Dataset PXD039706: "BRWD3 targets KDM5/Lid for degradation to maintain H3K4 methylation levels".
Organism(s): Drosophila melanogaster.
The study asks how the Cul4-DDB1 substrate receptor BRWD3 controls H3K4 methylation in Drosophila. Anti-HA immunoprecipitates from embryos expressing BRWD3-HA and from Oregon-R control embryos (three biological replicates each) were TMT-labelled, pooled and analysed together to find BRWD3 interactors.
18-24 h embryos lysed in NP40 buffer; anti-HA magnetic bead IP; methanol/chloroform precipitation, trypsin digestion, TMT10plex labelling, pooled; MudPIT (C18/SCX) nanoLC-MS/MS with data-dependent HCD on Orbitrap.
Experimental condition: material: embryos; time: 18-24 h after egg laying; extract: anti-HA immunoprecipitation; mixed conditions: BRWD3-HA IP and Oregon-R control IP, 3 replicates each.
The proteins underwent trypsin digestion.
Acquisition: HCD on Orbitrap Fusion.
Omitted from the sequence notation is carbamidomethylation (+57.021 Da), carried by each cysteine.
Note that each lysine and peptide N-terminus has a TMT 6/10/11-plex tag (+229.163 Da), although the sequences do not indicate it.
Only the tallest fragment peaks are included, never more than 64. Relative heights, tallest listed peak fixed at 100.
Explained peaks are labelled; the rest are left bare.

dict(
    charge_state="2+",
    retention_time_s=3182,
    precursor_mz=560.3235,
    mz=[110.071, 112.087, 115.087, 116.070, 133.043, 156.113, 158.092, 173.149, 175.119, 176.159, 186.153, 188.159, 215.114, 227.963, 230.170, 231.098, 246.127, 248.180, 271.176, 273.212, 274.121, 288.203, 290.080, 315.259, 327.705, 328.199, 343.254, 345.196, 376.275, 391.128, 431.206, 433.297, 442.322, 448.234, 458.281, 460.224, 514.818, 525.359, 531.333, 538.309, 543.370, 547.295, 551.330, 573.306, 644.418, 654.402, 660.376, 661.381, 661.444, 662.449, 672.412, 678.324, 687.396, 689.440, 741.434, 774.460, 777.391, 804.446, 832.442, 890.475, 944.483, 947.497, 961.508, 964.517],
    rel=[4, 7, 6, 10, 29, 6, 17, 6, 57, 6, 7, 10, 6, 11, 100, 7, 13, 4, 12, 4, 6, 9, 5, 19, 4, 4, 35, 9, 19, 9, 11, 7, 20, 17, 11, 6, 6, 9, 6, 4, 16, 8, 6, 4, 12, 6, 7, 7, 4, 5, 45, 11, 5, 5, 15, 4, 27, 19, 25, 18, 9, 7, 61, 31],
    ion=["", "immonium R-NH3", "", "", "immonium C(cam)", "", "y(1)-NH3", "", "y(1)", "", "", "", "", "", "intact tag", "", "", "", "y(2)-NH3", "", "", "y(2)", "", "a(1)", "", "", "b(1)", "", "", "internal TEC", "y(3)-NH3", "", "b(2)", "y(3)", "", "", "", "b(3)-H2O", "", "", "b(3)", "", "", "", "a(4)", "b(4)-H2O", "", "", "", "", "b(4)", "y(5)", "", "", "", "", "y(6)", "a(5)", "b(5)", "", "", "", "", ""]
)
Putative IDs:
* LVTECLR	99%
Modifications: only the fixed ones
Calculated mass: 1118.6321 Da
Explained intensity: 57%
Protein's organism: Drosophila melanogaster
Measured neutral mass: 1118.632 Da